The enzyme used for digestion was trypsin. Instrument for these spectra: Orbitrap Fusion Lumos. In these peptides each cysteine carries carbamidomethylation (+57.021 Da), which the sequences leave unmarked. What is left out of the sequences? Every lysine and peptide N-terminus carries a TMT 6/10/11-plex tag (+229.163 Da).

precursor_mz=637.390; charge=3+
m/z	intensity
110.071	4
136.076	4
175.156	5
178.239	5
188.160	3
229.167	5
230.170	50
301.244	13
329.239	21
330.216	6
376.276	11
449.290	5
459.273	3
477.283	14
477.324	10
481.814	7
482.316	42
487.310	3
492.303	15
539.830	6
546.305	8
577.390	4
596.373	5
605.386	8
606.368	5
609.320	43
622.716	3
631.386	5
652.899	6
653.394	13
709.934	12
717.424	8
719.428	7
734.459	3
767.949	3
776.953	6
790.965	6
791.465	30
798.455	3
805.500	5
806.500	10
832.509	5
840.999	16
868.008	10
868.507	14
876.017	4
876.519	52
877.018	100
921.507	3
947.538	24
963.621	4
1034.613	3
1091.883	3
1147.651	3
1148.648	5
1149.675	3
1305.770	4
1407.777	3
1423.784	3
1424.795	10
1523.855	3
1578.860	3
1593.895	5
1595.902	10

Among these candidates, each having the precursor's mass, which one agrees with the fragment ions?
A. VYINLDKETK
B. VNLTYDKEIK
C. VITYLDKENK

The answer is A, VYINLDKETK. Matches (b and y ions) = 20 for A, 5 for B and 4 for C.

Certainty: 0.99
Explained peaks: 136.076 -> Y immonium; 230.170 -> cleaved tag; 301.244 -> a(1); 329.239 -> b(1); 376.276 -> y(1); 477.324 -> y(2); 482.316 -> y(4) 2+; 492.303 -> b(2); 539.830 -> y(5) 2+; 577.390 -> a(3); 596.373 -> y(6) 2+; 605.386 -> b(3); 606.368 -> y(3); 631.386 -> parent-H2O 3+; 652.899 -> b(7) 2+; 653.394 -> y(7) 2+; 709.934 -> y(8) 2+; 717.424 -> b(8) 2+; 719.428 -> b(4); 767.949 -> b(9) 2+; 791.465 -> y(9) 2+; 832.509 -> b(5); 947.538 -> b(6); 963.621 -> y(4); 1305.770 -> y(7)